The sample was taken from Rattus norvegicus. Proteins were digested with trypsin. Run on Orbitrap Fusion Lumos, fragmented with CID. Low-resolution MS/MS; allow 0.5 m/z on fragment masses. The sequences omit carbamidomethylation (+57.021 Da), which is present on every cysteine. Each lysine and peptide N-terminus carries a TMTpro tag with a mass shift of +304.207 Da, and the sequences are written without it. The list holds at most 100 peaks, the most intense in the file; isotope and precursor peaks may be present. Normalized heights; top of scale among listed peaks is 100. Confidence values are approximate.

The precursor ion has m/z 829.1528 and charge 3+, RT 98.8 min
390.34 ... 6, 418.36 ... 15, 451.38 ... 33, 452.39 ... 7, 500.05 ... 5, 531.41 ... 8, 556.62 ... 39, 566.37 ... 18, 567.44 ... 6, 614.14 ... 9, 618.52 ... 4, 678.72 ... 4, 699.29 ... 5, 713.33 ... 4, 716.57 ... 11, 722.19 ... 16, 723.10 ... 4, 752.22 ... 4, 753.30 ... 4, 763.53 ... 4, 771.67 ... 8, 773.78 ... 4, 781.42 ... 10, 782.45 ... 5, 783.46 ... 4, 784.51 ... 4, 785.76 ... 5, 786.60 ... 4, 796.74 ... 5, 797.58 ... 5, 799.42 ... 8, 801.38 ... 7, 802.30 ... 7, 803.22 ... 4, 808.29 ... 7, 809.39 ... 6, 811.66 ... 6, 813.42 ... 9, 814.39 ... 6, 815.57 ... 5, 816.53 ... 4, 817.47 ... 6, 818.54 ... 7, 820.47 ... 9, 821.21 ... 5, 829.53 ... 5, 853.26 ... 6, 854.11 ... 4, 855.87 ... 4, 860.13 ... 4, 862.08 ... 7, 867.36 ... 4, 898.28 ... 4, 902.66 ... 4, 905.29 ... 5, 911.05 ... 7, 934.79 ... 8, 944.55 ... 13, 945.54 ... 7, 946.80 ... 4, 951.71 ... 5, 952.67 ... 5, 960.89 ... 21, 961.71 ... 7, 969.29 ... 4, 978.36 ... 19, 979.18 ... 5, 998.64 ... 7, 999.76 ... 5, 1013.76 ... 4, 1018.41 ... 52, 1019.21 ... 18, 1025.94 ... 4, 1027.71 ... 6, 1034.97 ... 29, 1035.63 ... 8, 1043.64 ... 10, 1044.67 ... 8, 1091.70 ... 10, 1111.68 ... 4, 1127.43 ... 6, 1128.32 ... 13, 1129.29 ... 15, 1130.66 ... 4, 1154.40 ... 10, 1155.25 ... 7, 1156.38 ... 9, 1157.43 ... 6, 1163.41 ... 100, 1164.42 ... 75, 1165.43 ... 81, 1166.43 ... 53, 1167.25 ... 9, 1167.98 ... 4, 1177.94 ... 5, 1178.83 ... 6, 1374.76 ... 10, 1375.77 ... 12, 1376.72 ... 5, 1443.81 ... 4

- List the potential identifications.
  IISYYVSEDLKDK (high)

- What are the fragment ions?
  390.34 (a1), 418.36 (b1), 451.38 (y1), 452.39 (y1 isotope), 531.41 (b2), 556.62 (y4++), 566.37 (y2), 567.44 (y2 isotope), 614.14 (y5++), 618.52 (b3), 722.19 (y7++), 763.53 (b4-H2O), 771.67 (y8++), 781.42 (b4), 782.45 (b4 isotope), 934.79 (y10++), 944.55 (b5), 945.54 (b5 isotope), 960.89 (b11++), 978.36 (y11++), 998.64 (y3), 999.76 (y3 isotope), 1018.41 (b12++), 1034.97 (y12++), 1043.64 (b6), 1044.67 (b6 isotope), 1111.68 (y4), 1130.66 (b7), 1374.76 (b9)

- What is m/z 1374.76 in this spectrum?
  The ion b9 gives the peak at m/z 1374.76; it corresponds to the first 9 residues (IISYYVSED), charge 1+.

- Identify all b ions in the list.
  b1, b2, b3, b4, b5, b6, b7, b9, b11 and b12.

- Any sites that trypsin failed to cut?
  1, on the C-terminal side of K11.